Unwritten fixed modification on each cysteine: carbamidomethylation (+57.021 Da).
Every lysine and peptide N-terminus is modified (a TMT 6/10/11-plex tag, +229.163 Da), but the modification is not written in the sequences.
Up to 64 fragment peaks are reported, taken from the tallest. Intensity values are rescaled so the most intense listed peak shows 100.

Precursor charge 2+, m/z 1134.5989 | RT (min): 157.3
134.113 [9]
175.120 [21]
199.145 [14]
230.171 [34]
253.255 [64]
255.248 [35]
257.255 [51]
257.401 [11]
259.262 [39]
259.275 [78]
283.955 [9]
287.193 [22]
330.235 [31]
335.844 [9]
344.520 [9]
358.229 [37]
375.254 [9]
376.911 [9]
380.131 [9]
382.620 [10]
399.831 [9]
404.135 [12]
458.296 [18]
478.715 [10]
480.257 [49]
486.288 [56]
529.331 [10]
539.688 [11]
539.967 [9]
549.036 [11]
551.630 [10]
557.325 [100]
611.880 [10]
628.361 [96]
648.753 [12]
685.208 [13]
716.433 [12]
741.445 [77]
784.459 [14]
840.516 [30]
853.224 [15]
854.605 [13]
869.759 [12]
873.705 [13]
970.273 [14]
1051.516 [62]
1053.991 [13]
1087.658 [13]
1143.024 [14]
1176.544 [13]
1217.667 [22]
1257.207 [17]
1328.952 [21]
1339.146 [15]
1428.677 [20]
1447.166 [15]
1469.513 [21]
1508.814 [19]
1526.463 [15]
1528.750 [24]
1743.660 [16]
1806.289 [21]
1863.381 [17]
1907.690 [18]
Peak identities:
* 175.12 = y_1
* 199.15 = internal-VV
* 230.17 = cleaved tag
* 287.19 = b_1
* 330.24 = a_2
* 358.23 = b_2
* 458.30 = a_3
* 480.26 = y_4
* 486.29 = b_3
* 529.33 = a_4
* 557.33 = b_4
* 628.36 = b_5
* 741.45 = b_6
* 840.52 = b_7
* 1051.52 = y_9
* 1217.67 = b_10
* 1428.68 = y_12
Proposed peptide: GAQAAIVVYDITNQDTFGR (confident)
Formula: C97[13C]4H159N26[15N]O32 | Calculated monoisotopic mass: 2267.1749 Da | Matched intensity: 46% | From protein: small monomeric GTPase (MGAL_10B040381, A0A8B6H9Y1) | Position in protein: 92-110 | Taxon: Mytilus galloprovincialis | Stretches of unproven order: V8-D10, I11-D15, T16-G18

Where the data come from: The origin of the sample is Mytilus galloprovincialis. Hemolymph pools centrifuged into hemocytes and serum; urea/thiourea/CHAPS lysis, acetone precipitation, TCEP/IAA, trypsin digestion; TMT-10plex labelling (5 control, 5 infected), high-pH reversed-phase fractionation into 8 fractions; nanoLC-MS/MS on LTQ-Orbitrap Elite. Recorded for this sample: run type: fraction series; material: hemocytes; tmt mix: 5 control and 5 Vibrio splendidus infected pools; fraction: high pH fraction 5. The digesting enzyme was trypsin. The mass spectrometer was LTQ Orbitrap Elite.